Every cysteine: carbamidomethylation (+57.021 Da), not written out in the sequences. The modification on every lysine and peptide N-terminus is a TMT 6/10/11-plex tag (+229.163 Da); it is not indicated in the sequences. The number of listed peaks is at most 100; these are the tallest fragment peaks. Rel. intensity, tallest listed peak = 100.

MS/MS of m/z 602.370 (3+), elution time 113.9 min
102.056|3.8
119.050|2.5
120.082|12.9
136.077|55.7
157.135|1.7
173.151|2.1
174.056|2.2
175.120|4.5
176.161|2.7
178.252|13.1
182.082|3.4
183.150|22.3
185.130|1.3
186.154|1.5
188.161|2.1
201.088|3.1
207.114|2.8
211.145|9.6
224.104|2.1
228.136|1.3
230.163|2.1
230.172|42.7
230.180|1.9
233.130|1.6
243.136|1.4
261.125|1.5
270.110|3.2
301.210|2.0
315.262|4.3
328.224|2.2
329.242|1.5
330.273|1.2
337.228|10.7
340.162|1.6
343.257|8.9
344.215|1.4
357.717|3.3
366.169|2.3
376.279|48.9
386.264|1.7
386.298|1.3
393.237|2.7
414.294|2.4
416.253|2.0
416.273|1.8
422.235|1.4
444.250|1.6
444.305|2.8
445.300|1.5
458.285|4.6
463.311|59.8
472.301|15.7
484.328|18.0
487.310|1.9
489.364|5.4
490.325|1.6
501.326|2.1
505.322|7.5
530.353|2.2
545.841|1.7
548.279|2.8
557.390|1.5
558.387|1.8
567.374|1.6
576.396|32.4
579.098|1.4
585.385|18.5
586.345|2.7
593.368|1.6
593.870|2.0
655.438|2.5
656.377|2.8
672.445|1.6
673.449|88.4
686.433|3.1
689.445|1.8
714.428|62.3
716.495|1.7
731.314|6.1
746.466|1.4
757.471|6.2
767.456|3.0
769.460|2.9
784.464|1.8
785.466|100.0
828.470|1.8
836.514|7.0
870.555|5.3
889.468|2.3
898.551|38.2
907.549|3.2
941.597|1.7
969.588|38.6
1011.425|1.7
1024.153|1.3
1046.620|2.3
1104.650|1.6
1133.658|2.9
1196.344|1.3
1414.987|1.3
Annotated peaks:
102.056	Imm-E
136.077	Imm-Y
157.135	AI-CO internal
183.150	PL-CO internal
185.130	AI internal
201.088	EA internal
211.145	PL internal
230.172	whole tag
233.130	YP-CO internal
243.136	EL internal
261.125	YP internal
315.262	a1+
328.224	y4-H2O++
337.228	y4++
343.257	b1+
376.279	y1+
444.305	a2+
445.300	y2-H2O+
463.311	y2+
472.301	b2+
557.390	a3+
558.387	y3-H2O+
567.374	b3-H2O+
576.396	y3+
585.385	b3+
655.438	y4-H2O+
673.449	y4+
686.433	a4+
714.428	b4+
757.471	a5+
767.456	b5-H2O+
785.466	b5+
836.514	y5+
870.555	a6+
898.551	b6+
907.549	y6+
941.597	a7+
969.588	b7+
Interpretation: LELEAIAYPLSK
Match confidence: 99%
Modified residues: only the fixed ones; Chemical formula: C79[13C]8H143N15[15N]2O23; Theoretical neutral mass: 1804.0752 Da; Intensity explained: 80%; Cleavages seen: 11 of 11; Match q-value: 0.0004; Protein match: Acetyl xylan esterase (Dhaf_0284, B8G0T3); Location: 42-53; Observed mass: 1804.088 Da; Order taken from the database: none

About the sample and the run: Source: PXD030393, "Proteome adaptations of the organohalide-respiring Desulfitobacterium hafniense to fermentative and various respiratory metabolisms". Origin (species): Desulfitobacterium hafniense DCB-2. The sample: strain: DCB-2; material: cells; extract: OFF-Gel peptide fraction; fraction: 02. Proteins were digested with trypsin. The instrument in this experiment was Orbitrap Fusion Lumos; ions were fragmented by HCD.